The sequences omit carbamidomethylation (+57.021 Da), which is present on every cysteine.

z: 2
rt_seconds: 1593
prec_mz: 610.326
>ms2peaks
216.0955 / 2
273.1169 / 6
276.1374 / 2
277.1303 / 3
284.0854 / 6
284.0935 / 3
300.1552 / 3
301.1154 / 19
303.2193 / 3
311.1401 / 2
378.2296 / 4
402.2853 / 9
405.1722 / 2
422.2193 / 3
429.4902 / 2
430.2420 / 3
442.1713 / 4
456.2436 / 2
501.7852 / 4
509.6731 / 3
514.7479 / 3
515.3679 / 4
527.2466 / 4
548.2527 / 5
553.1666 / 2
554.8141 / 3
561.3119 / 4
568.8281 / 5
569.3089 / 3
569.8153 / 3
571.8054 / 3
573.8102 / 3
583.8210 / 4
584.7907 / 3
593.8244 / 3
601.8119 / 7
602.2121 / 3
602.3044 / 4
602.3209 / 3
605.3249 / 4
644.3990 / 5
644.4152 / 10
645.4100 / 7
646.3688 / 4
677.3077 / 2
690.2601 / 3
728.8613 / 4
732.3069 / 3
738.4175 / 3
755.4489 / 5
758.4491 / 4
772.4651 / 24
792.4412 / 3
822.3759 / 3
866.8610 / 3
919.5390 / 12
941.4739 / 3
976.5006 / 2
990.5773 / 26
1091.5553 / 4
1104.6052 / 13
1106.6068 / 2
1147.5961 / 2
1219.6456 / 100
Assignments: 273.1169 (a3), 284.0854 (b3-NH3), 301.1154 (b3), 303.2193 (y2), 378.2296 (y6-NH3^2), 402.2853 (y3), 515.3679 (y4), 601.8119 (p-NH3^2), 644.4152 (y5), 755.4489 (y6-NH3), 772.4651 (y6), 919.5390 (y7), 990.5773 (y8), 1219.6456 (p)
Best hit: NDAFQELVRK
Probability: 99%
Modified residues: none; Elemental formula: C53H86N16O17; Calculated monoisotopic mass: 1218.6357 Da; Cleavages seen: 7 of 9; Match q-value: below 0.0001; Protein: Elongation factor Ts (tsf, Q57CX8); Order not shown by the fragments: N1-D2, R9-K10

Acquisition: The sample was obtained from Brucella abortus. Recorded for this sample: material: cell lysate; extract: Strep-tag affinity pull-down of MpcA (MagStrep XT beads). enzyme=trypsin. Run on timsTOF Pro.